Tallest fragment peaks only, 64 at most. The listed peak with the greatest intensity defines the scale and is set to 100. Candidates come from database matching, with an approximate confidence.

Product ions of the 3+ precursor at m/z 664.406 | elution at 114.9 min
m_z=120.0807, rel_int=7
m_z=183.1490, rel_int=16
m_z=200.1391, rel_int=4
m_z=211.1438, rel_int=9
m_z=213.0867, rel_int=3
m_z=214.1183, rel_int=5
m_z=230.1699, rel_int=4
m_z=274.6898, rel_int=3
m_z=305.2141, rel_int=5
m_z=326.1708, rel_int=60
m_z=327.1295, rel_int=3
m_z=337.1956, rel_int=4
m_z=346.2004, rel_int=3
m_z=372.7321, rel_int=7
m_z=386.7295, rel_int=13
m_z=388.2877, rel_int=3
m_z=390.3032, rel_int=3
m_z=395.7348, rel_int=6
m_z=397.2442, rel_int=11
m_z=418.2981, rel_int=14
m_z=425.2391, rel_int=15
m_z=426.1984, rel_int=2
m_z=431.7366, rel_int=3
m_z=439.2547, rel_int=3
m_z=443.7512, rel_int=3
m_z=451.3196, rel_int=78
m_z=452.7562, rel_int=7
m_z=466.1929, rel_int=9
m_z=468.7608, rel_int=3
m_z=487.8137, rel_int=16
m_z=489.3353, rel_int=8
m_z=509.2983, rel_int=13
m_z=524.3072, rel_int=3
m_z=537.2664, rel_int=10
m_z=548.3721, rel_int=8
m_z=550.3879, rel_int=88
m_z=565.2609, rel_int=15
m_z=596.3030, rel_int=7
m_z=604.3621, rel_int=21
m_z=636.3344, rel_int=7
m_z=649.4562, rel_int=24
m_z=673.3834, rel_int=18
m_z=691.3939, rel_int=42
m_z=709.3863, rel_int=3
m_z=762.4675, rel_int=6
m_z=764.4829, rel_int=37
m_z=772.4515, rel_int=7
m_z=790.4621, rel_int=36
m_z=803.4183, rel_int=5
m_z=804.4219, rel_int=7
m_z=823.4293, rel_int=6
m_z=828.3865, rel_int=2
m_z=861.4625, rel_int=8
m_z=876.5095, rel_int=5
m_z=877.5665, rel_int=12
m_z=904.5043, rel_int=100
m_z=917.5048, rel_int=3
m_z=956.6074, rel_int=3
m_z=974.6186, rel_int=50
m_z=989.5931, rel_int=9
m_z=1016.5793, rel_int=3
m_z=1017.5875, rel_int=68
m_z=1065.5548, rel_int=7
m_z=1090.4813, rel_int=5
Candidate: [TMTpro]-IADSVNLPLDVVK[TMTpro]
Reliability: very high
PTMs: a TMTpro tag on the N-terminus and a TMTpro tag on K13
Formula: C78[13C]14H157N17[15N]4O26
Calculated monoisotopic mass: 1990.1960 Da
Intensity explained: 79%
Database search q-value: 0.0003
Taxon: Homo sapiens
Observed mass: 1990.196 Da
Residues whose order the peaks leave open: none
Peak labels: 904.5043 is b_6, 550.3879 is y_2, 451.3196 is y_1, 1017.5875 is b_7, 326.1708 is int(PLD), 974.6186 is y_6, 691.3939 is b_4, 764.4829 is y_4, 790.4621 is b_5, 649.4562 is y_3, 604.3621 is b_3, 673.3834 is b_4-H2O, 487.8137 is y_6^2, 183.1490 is int(LP-CO), 425.2391 is int(PLDV), 418.2981 is b_1, 877.5665 is y_5, 211.1438 is int(LP), 989.5931 is a_7, 489.3353 is b_2, 772.4515 is b_5-H2O, 762.4675 is a_5, 876.5095 is a_6, 214.1183 is int(VN), 305.2141 is cleaved tag, 439.2547 is int(LPLD), 524.3072 is int(PLDVV), 956.6074 is y_6-H2O, 390.3032 is a_1

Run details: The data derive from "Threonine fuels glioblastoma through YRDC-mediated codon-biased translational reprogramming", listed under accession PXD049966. The sample under study is from Homo sapiens. Conditions of this sample: strain: GSC456; material: glioblastoma stem cells; health: glioblastoma; fraction: 04. Peptides were generated by digestion with trypsin. MS/MS on Orbitrap Fusion Lumos, fragmentation by HCD.